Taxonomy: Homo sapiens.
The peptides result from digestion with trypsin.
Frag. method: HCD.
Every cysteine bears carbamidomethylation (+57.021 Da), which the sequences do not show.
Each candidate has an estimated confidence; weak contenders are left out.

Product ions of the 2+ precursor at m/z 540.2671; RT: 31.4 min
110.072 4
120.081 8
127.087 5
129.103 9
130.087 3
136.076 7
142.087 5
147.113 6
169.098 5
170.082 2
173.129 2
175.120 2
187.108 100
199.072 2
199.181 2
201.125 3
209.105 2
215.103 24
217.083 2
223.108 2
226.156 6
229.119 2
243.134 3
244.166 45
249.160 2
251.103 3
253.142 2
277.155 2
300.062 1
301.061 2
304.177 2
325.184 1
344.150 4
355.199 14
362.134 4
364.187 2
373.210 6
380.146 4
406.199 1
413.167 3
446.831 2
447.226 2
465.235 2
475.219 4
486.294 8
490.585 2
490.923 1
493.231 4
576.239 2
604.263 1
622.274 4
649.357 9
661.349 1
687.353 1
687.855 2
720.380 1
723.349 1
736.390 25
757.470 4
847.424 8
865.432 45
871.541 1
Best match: DVESYLQ(+0.98)PK
Confidence: 99%
Runners-up: none found
Mods: deamidation on Q7
Monoisotopic mass: 1078.5183 Da
Error: +1.3 ppm
Explained intensity: 83%
Cleavages seen: 7 of 8
Species: Homo sapiens
Order not fixed by the main ion series: D1-V2
Explained peaks:
110.072 4 n/a
120.081 8 n/a
127.087 5 n/a
129.103 9 y1-18
130.087 3 y1-17
136.076 7 imm(Y)
142.087 5 n/a
147.113 6 y1
169.098 5 n/a
170.082 2 n/a
173.129 2 n/a
175.120 2 n/a
187.108 100 a2
199.072 2 int ES-18
199.181 2 n/a
201.125 3 int VE-28
209.105 2 n/a
215.103 24 b2
217.083 2 int ES
223.108 2 int SY-28
226.156 6 y2-18
229.119 2 int VE
243.134 3 int LQ(+0.98)
244.166 45 y2
249.160 2 int YL-28
251.103 3 int SY
253.142 2 n/a
277.155 2 int YL
300.062 1 n/a
301.061 2 n/a
304.177 2 n/a
325.184 1 y5^2
344.150 4 b3
355.199 14 y3-18
362.134 4 int ESY-18
364.187 2 int SYL
373.210 6 y3
380.146 4 int ESY
406.199 1 int YLQ(+0.98)
413.167 3 b4-18
446.831 2 n/a
447.226 2 n/a
465.235 2 n/a
475.219 4 n/a
486.294 8 y4
490.585 2 n/a
490.923 1 n/a
493.231 4 int ESYL
576.239 2 n/a
604.263 1 n/a
622.274 4 n/a
649.357 9 y5
661.349 1 n/a
687.353 1 n/a
687.855 2 n/a
720.380 1 n/a
723.349 1 n/a
736.390 25 y6
757.470 4 n/a
847.424 8 y7-18
865.432 45 y7
871.541 1 n/a